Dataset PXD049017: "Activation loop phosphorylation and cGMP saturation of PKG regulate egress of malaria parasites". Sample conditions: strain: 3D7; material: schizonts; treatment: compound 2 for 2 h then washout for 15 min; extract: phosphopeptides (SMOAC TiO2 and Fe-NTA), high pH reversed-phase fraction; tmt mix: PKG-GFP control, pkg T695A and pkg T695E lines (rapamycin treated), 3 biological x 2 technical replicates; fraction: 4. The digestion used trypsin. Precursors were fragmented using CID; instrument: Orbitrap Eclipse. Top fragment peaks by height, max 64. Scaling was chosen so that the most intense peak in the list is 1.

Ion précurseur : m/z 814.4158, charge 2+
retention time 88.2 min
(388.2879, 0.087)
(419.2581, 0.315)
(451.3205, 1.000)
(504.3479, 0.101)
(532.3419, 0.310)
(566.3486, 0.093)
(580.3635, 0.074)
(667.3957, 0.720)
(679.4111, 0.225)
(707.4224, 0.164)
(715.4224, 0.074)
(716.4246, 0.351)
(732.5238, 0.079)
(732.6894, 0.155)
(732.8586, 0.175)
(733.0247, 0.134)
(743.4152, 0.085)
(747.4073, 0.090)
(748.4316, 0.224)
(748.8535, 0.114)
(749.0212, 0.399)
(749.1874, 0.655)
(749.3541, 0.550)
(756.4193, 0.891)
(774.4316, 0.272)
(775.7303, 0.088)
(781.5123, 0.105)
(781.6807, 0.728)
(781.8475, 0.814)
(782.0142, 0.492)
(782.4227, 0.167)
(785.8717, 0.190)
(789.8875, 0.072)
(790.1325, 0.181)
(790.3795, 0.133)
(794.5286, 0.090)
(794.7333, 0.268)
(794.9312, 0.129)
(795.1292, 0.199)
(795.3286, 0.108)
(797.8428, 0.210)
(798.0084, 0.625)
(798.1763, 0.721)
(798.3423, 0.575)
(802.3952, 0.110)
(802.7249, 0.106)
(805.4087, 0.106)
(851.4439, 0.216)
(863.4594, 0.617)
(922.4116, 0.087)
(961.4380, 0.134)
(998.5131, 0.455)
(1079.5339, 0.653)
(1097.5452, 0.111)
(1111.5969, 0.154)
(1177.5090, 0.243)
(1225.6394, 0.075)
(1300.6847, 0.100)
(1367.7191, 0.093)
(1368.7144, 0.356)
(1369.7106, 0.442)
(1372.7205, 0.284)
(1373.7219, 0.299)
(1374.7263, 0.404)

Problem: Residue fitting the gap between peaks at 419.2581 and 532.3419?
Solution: Peak-to-peak difference 113.0838; matches leucine or isoleucine (L/I), residue mass 113.0841.

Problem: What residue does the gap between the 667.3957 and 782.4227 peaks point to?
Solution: The distance between the peaks is 115.0270, which fits the residue mass of aspartate (D), 115.0269.

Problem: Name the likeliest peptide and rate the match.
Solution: (tmtpro)-NIFS(ph)DTDK(tmtpro)
ID confidence: secure, 99%
Other candidates: -

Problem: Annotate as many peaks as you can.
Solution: 451.3205 (y1), 566.3486 (y2), 667.3957 (y3), 782.4227 (y4), 419.2581 (b1), 532.3419 (b2), 679.4111 (b3), 961.4380 (b5), 1177.5090 (b7), 851.4439 (y5-H3PO4), 998.5131 (y6-H3PO4), 1111.5969 (y7-H3PO4), 748.4316 (b4-H3PO4), 863.4594 (b5-H3PO4), 1079.5339 (b7-H3PO4), 504.3479 (a2), 805.4087 (precursor-H2O^2+)